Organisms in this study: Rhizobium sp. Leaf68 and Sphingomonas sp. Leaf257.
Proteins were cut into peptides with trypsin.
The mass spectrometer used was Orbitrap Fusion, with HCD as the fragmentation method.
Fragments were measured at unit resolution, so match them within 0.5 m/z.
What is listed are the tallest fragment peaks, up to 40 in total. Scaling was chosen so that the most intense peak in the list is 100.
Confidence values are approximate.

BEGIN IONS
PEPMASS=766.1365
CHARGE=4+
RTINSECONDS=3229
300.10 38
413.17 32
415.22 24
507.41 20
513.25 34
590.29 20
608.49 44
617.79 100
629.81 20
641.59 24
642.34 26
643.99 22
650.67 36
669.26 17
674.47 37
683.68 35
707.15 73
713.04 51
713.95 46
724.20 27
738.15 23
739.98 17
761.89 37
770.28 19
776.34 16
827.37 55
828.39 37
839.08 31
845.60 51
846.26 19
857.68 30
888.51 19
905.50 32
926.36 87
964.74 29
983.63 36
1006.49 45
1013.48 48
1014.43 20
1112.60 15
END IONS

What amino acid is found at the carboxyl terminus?
Arginine, symbol R.

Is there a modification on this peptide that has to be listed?
No modifications to list.

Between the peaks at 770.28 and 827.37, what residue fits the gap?
Gap: 57.09 | Match: glycine (G) | Residue mass: 57.02

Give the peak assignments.
y5+ 513.25, y7+ +QE 770.28, y8+ +G 827.37, y9+ +V 926.36, y10+ +S 1013.48, y10++ 507.41, y11+ +V 1112.60, y17++ 839.08, y18++ +V 888.51, y22+++ 724.20, y26+++ 845.60, y29+++ +DEL 964.74, y30+++ +G 983.63, b4+ 415.22, b13++ 643.99, b18++ 857.68, b19+++ +H 617.79, b20+++ +V 650.67, b22+++ +VS 713.04, y6+ or b7+ 642.34, y8+ M+1 828.39, y10+ M+1 1014.43

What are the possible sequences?
LGDELGGHIVTGHVDGVGHVVSVGQEGGSHR
Reliability: confident
Other contenders: n/a

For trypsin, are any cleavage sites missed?
No missed sites.

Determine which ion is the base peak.
The ion b19+++ accounts for m/z 617.79: the first 19 residues (LGDELGGHIVTGHVDGVGH), charge 3+.